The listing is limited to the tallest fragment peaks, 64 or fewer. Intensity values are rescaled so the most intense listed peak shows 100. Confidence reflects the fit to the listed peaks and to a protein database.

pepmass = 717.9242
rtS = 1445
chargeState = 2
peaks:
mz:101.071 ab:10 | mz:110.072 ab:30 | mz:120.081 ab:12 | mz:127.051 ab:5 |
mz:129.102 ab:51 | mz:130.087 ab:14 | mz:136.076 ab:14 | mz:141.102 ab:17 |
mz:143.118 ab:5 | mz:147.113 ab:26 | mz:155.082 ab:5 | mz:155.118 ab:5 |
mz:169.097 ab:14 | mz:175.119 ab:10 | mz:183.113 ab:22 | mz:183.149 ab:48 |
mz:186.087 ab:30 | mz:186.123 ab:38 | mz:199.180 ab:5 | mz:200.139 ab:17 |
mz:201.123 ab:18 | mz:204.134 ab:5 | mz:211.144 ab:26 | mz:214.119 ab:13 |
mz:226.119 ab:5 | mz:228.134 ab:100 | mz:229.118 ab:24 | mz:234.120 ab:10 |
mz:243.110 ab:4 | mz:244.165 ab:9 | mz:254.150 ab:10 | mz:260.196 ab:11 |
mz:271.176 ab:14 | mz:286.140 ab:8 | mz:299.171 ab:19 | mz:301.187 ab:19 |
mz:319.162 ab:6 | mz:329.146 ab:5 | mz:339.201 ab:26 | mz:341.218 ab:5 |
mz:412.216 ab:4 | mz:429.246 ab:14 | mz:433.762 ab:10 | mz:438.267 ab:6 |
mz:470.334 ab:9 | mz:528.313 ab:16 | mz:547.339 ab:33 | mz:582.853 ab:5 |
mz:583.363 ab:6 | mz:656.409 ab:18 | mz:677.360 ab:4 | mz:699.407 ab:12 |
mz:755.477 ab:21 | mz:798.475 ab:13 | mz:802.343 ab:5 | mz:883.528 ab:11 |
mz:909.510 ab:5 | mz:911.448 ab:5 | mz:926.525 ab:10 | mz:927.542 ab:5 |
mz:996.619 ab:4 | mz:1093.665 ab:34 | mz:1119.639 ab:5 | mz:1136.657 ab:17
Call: (+43.01)-AGVAPLQVKVQGPK (confidence 0.99)
PTMs: carbamylation on the N-terminus
Monoisotopic mass: 1433.8354 Da
Bond coverage: 11 of 13
Protein match: Filamin-A (FLNA, P21333)
Residues: 1478-1491
Organism: Homo sapiens
Measured neutral mass: 1433.834 Da
Peak assignments: {"147.113": "y1", "244.165": "y2", "301.187": "y3", "429.246": "y4", "528.313": "y5", "656.409": "y6", "755.477": "y7", "883.528": "y8", "996.619": "y9", "1093.665": "y10", "547.339": "y10 2+", "582.853": "y11 2+", "129.102": "y1-H2O", "130.087": "y1-NH3", "412.216": "y4-NH3", "433.762": "y8-NH3 2+", "228.134": "int GVA", "339.201": "int PLQ", "341.218": "int LQV", "438.267": "int PLQV", "101.071": "immonium Q"}

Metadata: Sample from Homo sapiens. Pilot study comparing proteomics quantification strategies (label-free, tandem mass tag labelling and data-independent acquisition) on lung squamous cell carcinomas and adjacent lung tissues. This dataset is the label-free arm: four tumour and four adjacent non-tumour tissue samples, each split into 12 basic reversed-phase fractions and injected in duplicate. Conditions of this sample: material: lung tissue; clinical group: adjacent non-tumor lung; method: label-free LC-MS/MS, Q Exactive, basic reversed-phase fractionation; fraction: bRPLC fraction 07. enzyme=trypsin. Fragmentation technique: HCD.